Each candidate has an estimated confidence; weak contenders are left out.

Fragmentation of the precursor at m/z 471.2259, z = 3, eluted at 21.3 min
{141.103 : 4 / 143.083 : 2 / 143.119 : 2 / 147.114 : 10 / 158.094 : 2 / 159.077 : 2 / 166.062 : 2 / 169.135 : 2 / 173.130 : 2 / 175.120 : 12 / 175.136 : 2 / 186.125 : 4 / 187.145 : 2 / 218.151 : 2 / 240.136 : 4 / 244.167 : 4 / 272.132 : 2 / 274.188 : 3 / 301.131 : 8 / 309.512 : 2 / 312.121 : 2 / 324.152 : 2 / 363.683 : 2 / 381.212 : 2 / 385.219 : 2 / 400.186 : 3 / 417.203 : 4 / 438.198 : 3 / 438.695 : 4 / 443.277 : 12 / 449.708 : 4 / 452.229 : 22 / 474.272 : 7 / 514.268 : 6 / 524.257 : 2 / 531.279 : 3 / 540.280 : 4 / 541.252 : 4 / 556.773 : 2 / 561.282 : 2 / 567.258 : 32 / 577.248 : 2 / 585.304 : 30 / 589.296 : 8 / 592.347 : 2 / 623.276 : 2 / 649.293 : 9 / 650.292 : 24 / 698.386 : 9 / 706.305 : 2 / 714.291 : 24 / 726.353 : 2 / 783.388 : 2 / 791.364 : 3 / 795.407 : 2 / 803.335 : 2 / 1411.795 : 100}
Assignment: [+57.0215]-KQEAAIM[+15.9949]DYNR
ID confidence: 45%
Also possible: K[+57.0215]QEAAIM[+15.9949]DYNR (prob. 20%); KQE[+57.0215]AAIM[+15.9949]DYNR (prob. 15%)
Neutral mass: 1410.656 Da
Fragment annotation (best match): y4 567.258, b5 585.304, y5-64 650.292, y5 714.291, y3 452.229, y1 175.120, b6 698.386, b4 514.268, y7^2 449.708, b1 186.125, internal QEAA 400.186, y1-17 158.094, y2-17 272.132

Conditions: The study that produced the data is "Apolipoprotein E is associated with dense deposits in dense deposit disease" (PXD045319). Taxon: Homo sapiens. Sample details: material: laser-microdissected glomeruli (FFPE kidney biopsy); clinical group: dense deposit disease. Protein digestion was performed with trypsin.